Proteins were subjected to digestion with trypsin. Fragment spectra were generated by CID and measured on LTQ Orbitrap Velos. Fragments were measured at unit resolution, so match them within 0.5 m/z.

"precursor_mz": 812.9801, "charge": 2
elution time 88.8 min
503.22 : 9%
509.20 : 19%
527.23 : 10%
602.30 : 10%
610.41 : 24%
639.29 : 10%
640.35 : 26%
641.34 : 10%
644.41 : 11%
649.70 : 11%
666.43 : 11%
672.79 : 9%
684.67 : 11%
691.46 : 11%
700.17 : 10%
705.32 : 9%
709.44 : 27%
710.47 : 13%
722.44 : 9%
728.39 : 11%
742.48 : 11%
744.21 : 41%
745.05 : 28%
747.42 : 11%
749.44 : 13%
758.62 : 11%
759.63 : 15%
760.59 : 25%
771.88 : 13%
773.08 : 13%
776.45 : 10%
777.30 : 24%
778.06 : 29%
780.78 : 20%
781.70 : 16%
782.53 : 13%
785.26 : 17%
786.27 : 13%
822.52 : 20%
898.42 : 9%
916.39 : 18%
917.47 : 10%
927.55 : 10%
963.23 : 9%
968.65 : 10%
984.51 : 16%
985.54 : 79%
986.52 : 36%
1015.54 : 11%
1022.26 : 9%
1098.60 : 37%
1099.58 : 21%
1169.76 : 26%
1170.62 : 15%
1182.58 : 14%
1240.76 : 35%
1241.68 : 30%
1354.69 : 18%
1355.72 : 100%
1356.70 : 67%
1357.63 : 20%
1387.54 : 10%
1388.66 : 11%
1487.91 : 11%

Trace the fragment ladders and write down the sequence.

The precursor at m/z 812.9801 with charge 2+ has a neutral mass of 1623.946 Da.

y series (read from the C-terminus; start 19.018, water plus a proton):
y? 610.41: +591.39 = a gap of unknown composition
y? 709.44: +99.03 = V
y? 822.52: +113.08 = L/I
y? 985.54: +163.02 = Y
y? 1098.60: +113.06 = L/I
y? 1169.76: +71.16 = A
y? 1240.76: +71.00 = A
y? 1355.72: +114.96 = D
y? 1487.91: +132.19 = a gap of unknown composition
Delta (MH+ - last y): 137.04 = H

The b ions, taken from the N-terminus, build up from a proton (1.007):
b? 527.23: +526.22 = a gap of unknown composition
b? 640.35: +113.12 = L/I
b? 1015.54: +375.19 = a gap of unknown composition
The gap from the last b ion to the whole peptide (MH+, less water) is 591.40, which corresponds to a gap of unknown composition

So far the sequence reads H<132.19>DAALYLV<591.39>, with masses in place of the unread parts. Mass does not tell L from I, so L stands for either.

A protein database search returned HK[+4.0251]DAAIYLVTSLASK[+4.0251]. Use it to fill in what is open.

132.19 Da is K[+4.0251], whose residues add up to 132.120.
591.39 Da is TSLASK[+4.0251], whose residues add up to 591.353.
The whole peptide comes to 1623.944 Da, against 1623.946 measured.

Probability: 99%
Peaks accounted for: {"509.20": "b5-H2O or y5", "527.23": "b5", "610.41": "y6", "640.35": "b6", "641.34": "b6 isotope", "691.46": "y7-H2O", "709.44": "y7", "710.47": "y7 isotope", "744.21": "y14++", "822.52": "y8", "898.42": "b8-H2O", "985.54": "y9", "986.52": "y9 isotope", "1015.54": "b9", "1098.60": "y10", "1169.76": "y11", "1170.62": "y11 isotope", "1240.76": "y12", "1241.68": "y12 isotope", "1355.72": "y13", "1356.70": "y13 isotope", "1487.91": "y14"}